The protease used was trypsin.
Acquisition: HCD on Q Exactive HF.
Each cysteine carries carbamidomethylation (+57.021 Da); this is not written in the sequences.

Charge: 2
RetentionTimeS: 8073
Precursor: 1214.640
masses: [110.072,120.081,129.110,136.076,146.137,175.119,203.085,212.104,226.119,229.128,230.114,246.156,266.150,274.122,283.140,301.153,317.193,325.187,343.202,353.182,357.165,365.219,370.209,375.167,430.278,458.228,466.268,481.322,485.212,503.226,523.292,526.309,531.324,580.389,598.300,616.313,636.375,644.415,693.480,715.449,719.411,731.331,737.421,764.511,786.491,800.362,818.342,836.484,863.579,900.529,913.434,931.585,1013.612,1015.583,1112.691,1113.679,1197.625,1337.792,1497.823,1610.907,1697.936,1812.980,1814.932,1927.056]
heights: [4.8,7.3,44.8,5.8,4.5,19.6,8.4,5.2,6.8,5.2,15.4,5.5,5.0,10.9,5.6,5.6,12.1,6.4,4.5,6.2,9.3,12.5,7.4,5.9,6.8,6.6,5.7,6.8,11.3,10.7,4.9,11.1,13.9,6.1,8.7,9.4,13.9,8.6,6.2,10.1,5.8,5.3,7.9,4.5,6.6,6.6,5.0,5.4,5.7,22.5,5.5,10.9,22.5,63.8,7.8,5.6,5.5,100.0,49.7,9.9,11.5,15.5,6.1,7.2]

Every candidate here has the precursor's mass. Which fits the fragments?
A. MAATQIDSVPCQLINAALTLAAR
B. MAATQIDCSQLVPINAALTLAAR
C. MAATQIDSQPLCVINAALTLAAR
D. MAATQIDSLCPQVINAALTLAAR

Best fit: D
Looking at matched b and y ions, we get 19 for A, 18 for B, 20 for C and 22 for D.

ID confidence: 99%
Fragment assignments: 175.119 = y1+ | 203.085 = b2+ | 212.104 = int TQ-H2O | 226.119 = int PQ | 229.128 = y2-NH3+ | 230.114 = int TQ | 246.156 = y2+ | 274.122 = b3+ | 283.140 = int ATQ-H2O | 301.153 = int ATQ | 317.193 = y3+ | 325.187 = int PQV | 357.165 = b4-H2O+ | 370.209 = int INAA | 375.167 = b4+ | 430.278 = y4+ | 458.228 = int TQID | 485.212 = b5-H2O+ | 503.226 = b5+ | 531.324 = y5+ | 598.300 = b6-H2O+ | 616.313 = b6+ | 644.415 = y6+ | 715.449 = y7+ | 731.331 = b7+ | 786.491 = y8+ | 800.362 = b8-H2O+ | 900.529 = y9+ | 1013.612 = y10+ | 1112.691 = y11+ | 1337.792 = y13+ | 1497.823 = y14+ | 1610.907 = y15+ | 1697.936 = y16+ | 1812.980 = y17+